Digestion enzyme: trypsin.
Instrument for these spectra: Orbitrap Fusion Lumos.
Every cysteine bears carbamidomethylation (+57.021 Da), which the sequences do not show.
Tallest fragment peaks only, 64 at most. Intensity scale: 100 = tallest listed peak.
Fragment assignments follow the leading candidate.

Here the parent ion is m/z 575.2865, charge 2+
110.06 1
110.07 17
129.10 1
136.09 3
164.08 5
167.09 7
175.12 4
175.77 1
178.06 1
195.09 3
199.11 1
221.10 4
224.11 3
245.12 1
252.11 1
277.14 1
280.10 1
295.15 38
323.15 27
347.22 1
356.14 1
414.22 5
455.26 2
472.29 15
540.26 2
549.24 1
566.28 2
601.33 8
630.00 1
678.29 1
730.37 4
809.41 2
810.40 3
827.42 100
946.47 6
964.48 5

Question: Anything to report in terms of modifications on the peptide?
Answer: The answer is no.

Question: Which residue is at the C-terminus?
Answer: Arginine, symbol R.

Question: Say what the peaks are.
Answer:
y1	175.12
y4	472.29
y5	601.33
y6	730.37
y7	827.42
y7²⁺	414.22
y8	964.48
b4	323.15
b6	549.24
b7	678.29
y2-NH3	245.12
y4-NH3	455.26
y7-H2O	809.41
y7-NH3	810.40
y8-H2O	946.47
a4	295.15
precursor-H2O²⁺	566.28
internal GH-CO	167.09
internal GH	195.09
internal GGH	252.11
internal PEE	356.14
H immonium	110.07

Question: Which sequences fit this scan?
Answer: AGGHPEEPLSR, probability 99%

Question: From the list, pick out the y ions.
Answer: y1, y4, y5, y6, y7 and y8.

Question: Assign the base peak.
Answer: At m/z 827.42 the ion is y7, which denotes the last 7 residues (PEEPLSR), charge 1+.

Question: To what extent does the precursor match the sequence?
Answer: The calculated m/z comes out at 575.2860, for an error of +0.9 ppm.